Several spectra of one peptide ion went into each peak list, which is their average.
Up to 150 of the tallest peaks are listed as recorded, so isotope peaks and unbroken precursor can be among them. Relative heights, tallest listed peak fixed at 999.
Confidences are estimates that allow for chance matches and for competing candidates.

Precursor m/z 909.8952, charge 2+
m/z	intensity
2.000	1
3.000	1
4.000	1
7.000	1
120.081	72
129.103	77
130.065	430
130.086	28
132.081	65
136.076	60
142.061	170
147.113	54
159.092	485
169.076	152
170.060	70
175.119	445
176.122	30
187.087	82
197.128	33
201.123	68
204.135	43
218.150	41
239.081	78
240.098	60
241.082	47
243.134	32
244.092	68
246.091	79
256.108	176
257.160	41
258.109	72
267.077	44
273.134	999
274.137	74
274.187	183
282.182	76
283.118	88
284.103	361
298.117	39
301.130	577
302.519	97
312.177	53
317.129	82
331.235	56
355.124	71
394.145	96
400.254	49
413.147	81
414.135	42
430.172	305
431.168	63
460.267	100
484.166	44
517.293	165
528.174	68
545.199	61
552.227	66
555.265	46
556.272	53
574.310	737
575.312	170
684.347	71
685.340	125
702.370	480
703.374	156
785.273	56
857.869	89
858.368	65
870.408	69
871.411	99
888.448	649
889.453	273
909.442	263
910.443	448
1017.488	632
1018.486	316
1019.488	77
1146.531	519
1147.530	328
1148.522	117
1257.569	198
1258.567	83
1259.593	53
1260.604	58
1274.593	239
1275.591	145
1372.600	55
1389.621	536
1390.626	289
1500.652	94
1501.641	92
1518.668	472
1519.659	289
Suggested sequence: NWEDQEEWQGGWVR 0.99
Mods: none; Formula: C81H107N23O26; Explained intensity: 74%; Source protein: Respiratory nitrate reductase 2 beta chain (narY, P19318)
Fragment matches: 159.092 W immonium, 175.119 y1, 176.122 y1+i, 240.098 internal QE-H2O, 244.092 internal DQ, 257.160 y2-NH3, 258.109 internal QE, 273.134 a2, 274.137 a2+i, 274.187 y2, 283.118 b2-H2O, 284.103 b2-NH3, 301.130 b2, 413.147 b3-NH3, 430.172 b3, 431.168 b3+i, 460.267 y3, 517.293 y4, 528.174 b4-NH3, 545.199 b4, 574.310 y5, 575.312 y5+i, 685.340 y6-NH3, 702.370 y6, 703.374 y6+i, 785.273 b6-NH3, 888.448 y7, 889.453 y7+i, 1017.488 y8, 1018.486 y8+i, 1019.488 y8+2i, 1146.531 y9, 1147.530 y9+i, 1148.522 y9+2i, 1257.569 y10-NH3, 1258.567 y10-NH3+i, 1274.593 y10, 1275.591 y10+i, 1372.600 y11-NH3, 1389.621 y11, 1390.626 y11+i, 1500.652 y12-H2O, 1501.641 y12-H2O+i, 1518.668 y12, 1519.659 y12+i

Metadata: Biological source: Escherichia coli. Note that fragmentation was by HCD.